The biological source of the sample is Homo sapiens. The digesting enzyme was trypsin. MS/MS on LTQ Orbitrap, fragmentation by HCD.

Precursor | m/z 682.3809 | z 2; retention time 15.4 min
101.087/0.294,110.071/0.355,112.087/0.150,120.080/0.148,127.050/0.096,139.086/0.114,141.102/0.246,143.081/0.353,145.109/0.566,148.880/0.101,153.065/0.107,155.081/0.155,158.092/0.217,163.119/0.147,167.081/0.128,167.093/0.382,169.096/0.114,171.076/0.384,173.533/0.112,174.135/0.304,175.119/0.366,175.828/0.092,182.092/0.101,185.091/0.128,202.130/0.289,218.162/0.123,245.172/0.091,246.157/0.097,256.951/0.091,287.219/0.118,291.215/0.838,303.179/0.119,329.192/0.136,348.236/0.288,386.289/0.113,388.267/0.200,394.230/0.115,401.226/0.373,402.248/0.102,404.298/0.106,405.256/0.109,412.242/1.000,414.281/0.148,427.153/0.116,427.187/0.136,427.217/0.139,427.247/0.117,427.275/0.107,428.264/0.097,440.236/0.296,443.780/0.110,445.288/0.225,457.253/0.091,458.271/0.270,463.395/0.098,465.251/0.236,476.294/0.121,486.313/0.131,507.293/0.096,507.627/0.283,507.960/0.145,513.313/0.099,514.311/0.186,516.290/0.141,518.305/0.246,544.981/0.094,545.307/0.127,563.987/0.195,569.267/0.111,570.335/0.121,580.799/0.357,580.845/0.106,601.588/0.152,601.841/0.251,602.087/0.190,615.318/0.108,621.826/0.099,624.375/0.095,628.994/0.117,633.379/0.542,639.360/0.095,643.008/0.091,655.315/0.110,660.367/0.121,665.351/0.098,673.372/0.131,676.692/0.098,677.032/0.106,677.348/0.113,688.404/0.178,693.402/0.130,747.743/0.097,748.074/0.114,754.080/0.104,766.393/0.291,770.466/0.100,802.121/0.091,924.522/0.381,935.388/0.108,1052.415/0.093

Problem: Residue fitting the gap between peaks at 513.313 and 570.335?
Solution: The observed gap, 57.022, agrees with the residue mass of glycine (G), 57.021.

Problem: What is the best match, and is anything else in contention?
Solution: [iTRAQ4plex]-TGHPGTVGPAGIR (confidence 0.99)

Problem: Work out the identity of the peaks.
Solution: 412.242 [a3] | 145.109 [tag ion] | 924.522 [y10] | 175.119 [y1] | 110.071 [immonium H] | 440.236 [b3] | 158.092 [y1-NH3] | 112.087 [immonium R-NH3] | 673.372 [precursor-H2O++] | 218.162 [a1] | 570.335 [y6] | 303.179 [b2] | 677.348 [b6-H2O] | 513.313 [y5] | 246.157 [b1]

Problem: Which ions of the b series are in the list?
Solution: b1, b2 and b3.

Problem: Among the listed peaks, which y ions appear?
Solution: y1, y5, y6 and y10.

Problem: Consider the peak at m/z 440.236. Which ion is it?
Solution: The peak at m/z 440.236 is the ion b3, which here means the first 3 residues (TGH), charge 1+.